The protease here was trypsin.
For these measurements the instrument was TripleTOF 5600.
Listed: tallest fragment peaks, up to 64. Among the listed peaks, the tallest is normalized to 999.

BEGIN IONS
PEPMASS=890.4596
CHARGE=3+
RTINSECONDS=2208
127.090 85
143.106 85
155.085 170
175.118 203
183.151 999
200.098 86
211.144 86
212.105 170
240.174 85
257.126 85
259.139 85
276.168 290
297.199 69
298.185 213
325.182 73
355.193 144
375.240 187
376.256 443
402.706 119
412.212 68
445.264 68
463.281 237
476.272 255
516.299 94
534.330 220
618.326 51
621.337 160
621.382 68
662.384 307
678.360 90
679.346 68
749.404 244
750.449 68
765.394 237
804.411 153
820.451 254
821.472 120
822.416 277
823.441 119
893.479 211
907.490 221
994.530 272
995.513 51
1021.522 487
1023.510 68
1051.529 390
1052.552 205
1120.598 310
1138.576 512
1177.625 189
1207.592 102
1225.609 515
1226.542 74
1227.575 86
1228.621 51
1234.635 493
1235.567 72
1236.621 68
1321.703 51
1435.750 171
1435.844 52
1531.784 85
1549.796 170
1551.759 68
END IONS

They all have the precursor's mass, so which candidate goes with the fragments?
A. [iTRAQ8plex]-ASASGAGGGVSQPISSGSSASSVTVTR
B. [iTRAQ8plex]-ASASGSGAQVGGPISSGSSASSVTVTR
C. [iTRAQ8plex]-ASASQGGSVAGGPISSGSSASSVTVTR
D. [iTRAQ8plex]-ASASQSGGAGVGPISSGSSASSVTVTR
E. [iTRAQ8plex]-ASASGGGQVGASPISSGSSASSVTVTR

[iTRAQ8plex]-ASASGSGAQVGGPISSGSSASSVTVTR, option B. The b and y ion matches total 17 for A, 24 for B, 19 for C, 19 for D and 17 for E.

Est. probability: 99%
What each peak is: 183.151 = PI-CO internal | 1225.609 = y13 | 1138.576 = y12 | 1234.635 = b12 | 1021.522 = b9 | 376.256 = b1 | 1051.529 = y11 | 1120.598 = b10 | 662.384 = y6 | 276.168 = y2 | 822.416 = b7 | 994.530 = y10 | 820.451 = y8 | 749.404 = y7 | 463.281 = b2 | 765.394 = b6 | 907.490 = y9 | 893.479 = b8 | 175.118 = y1 | 1177.625 = b11 | 375.240 = y3 | 1435.750 = y15 | 212.105 = GGP internal | 1549.796 = y17 | 804.411 = b7-H2O | 1207.592 = y13-H2O | 516.299 = b3-H2O | 678.360 = b5 | 211.144 = PI internal | 257.126 = GAQ internal | 259.139 = y2-NH3 | 1531.784 = b15 | 445.264 = b2-H2O